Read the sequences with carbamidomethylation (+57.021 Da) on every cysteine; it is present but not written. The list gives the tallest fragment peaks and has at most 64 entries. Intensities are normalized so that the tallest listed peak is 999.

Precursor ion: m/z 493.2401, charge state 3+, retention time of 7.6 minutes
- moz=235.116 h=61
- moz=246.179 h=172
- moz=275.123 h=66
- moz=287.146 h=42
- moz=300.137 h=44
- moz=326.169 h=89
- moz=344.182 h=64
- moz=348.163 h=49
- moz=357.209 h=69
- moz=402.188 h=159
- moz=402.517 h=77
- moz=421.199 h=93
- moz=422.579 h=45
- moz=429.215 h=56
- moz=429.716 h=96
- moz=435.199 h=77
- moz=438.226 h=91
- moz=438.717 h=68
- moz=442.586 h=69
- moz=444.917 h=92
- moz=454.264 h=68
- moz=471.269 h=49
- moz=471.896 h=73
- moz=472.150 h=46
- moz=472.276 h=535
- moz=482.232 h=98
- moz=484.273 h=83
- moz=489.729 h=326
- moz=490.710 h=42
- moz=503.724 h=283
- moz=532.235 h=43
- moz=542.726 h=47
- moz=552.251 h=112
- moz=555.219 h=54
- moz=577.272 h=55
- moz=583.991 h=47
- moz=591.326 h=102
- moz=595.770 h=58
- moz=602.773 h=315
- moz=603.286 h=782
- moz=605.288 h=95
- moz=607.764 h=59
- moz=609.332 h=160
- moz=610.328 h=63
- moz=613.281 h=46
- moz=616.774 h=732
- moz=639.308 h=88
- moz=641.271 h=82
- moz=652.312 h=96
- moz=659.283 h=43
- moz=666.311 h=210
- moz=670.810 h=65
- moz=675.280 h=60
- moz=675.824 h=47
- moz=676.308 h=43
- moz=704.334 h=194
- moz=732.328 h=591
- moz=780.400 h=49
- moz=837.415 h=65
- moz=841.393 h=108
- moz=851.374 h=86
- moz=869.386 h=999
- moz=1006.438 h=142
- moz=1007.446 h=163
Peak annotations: 869.386 -> b7+ | 603.286 -> b5+ | 616.774 -> b10++ | 732.328 -> b6+ | 472.276 -> y4+ | 503.724 -> b8++ | 666.311 -> b11++ | 704.334 -> a6+ | 246.179 -> y2+ | 1007.446 -> b8+ isotope | 609.332 -> y5+ | 1006.438 -> b8+ | 552.251 -> b9++ | 841.393 -> a7+ | 591.326 -> y5-H2O+ | 438.226 -> y7++ | 326.169 -> internal PEV | 851.374 -> b7-H2O+ | 435.199 -> b7++ | 357.209 -> y3-H2O+ | 454.264 -> y4-H2O+ | 275.123 -> internal HH | 235.116 -> internal HP | 607.764 -> b10-H2O++ | 429.215 -> y7-H2O++ | 287.146 -> b2-NH3+
Hits: {"FRPSDEHHPEVK": 0.99}
Modifications: none
Monoisotopic mass: 1476.7110 Da
Error: -8.5 ppm
Bonds covered: 7 of 11
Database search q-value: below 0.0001
Protein: Phospholysine phosphohistidine inorganic pyrophosphate phosphatase (LHPP, Q9H008)
Observed mass: 1476.698 Da
Residues the ladder does not order: F1-D5

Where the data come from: Sampled organism(s): Homo sapiens. The sample: material: esophagogastric junction tissue. Enzyme used for proteolysis: trypsin. The spectra were recorded on autoflex.